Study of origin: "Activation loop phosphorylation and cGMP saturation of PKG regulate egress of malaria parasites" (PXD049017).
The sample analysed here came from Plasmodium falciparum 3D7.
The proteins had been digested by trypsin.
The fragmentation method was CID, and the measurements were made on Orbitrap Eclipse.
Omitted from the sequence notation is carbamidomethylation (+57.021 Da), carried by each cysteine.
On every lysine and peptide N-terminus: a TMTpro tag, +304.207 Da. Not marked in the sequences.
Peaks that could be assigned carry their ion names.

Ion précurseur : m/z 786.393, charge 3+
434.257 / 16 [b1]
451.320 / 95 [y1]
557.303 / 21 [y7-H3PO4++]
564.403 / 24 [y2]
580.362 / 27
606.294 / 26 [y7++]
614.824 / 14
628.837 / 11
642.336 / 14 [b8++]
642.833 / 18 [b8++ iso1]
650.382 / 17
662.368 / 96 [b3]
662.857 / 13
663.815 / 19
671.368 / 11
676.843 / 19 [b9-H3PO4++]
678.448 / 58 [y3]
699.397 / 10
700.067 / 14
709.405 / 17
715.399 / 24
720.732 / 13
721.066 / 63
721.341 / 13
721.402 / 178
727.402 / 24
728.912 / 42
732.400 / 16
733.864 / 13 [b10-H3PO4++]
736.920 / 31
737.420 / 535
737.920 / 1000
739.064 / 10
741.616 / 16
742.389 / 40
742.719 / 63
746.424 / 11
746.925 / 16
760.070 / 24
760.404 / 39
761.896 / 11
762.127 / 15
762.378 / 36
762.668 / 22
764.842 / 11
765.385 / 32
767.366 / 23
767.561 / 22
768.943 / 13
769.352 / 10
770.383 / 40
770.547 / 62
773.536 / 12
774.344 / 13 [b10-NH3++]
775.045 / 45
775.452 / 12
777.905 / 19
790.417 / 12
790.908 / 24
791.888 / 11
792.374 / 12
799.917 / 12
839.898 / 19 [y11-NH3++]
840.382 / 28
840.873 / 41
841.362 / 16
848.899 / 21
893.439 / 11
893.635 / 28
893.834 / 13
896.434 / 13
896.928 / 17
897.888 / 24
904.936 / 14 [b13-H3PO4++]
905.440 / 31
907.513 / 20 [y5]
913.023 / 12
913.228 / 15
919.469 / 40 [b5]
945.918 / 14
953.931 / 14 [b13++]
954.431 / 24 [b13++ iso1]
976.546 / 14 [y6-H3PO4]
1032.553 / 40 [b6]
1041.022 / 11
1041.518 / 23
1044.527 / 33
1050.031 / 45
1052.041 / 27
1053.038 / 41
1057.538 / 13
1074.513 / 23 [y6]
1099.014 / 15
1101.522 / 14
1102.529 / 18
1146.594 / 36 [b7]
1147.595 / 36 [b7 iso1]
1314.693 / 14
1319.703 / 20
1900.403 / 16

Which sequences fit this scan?
EIDQEINHS[+79.9663]NDNIK
How sure: very strong, 99%

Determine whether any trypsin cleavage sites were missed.
No site was missed.

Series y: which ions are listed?
y1, y2, y3, y5, y6 and y7.

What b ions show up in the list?
b1, b3, b5, b6, b7, b8 and b13.